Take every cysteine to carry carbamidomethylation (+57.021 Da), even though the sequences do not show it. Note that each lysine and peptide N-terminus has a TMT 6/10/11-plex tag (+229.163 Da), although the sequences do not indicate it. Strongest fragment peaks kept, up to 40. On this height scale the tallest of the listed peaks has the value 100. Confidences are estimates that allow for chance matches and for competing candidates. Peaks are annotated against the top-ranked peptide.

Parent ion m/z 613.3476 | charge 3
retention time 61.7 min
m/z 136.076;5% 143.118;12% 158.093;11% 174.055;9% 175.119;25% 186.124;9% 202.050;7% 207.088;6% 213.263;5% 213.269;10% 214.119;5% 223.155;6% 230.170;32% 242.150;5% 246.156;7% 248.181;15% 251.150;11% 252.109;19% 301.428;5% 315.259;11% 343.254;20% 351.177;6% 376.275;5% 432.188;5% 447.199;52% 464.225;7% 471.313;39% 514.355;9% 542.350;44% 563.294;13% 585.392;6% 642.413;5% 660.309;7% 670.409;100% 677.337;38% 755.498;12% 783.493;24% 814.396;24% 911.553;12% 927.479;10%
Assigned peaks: 175.119 y1; 246.156 y2; 464.225 y3; 563.294 y4; 677.337 y5; 814.396 y6; 927.479 y7; 343.254 b1; 471.313 b2; 542.350 b3; 670.409 b5; 783.493 b6; 911.553 b7; 158.093 y1-NH3; 447.199 y3-NH3; 660.309 y5-NH3; 315.259 a1; 514.355 a3; 642.413 a5; 755.498 a6; 186.124 int. NV-CO; 214.119 int. NV; 223.155 int. LH-CO; 242.150 int. IQ; 251.150 int. LH; 252.109 int. HN; 351.177 int. HNV; 432.188 int. NVW[+31.9898]; 230.170 intact tag
Candidate sequences:
- LQAAGIQLHNVW[+31.9898]AR, 90%
Elemental formula: C79[13C]4H133N24[15N]O22 | Calculated mass: 1837.0162 Da | Bond coverage: 12 of 13 | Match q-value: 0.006

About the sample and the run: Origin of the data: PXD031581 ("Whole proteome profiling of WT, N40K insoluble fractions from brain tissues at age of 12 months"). The sample was obtained from Mus musculus. Sample details: run type: fraction series; material: hippocampus; time: 12 months of age; extract: RIPA-insoluble fraction (8 M urea, 2% SDS); tmt mix: wild type and N40K transgenic; fraction: 32. enzyme=trypsin. The instrument in this experiment was Q Exactive HF; ions were fragmented by HCD.